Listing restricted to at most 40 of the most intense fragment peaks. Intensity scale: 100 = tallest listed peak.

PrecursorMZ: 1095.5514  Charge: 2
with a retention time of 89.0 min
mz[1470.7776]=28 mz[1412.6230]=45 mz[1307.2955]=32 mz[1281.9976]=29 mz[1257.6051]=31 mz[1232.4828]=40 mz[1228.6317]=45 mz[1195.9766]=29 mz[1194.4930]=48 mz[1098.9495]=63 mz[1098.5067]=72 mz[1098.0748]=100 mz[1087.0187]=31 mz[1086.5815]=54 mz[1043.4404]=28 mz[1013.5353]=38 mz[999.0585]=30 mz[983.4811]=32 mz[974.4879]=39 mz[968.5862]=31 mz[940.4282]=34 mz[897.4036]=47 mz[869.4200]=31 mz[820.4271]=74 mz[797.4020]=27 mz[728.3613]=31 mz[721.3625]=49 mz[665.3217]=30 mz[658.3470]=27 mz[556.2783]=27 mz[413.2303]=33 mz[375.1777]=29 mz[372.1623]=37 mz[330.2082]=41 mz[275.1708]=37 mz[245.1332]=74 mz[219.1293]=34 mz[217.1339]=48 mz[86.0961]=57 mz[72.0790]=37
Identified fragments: {"y7": 820.4271, "b2": 245.1332, "Imm-L/I": 86.0961, "y6": 721.3625, "a2": 217.1339, "Imm-V": 72.0790, "y2": 275.1708, "b9-17": 983.4811, "b11": 1257.6051, "b8-18": 869.4200}
Proposed peptide: MLEASLNQIEQLVSDLMQK [0.45]; alternatively MLEASLNQLEQLVSDLMQK [0.45]
Observed mass: 2189.088 Da

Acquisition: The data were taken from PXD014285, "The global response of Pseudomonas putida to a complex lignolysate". The specimen is from Pseudomonas putida KT2440. Conditions of this sample: strain: KT2440; material: cell pellet; time: 10 hours. Digested with trypsin. Acquisition instrument: 6550 iFunnel Q-TOF LC/MS.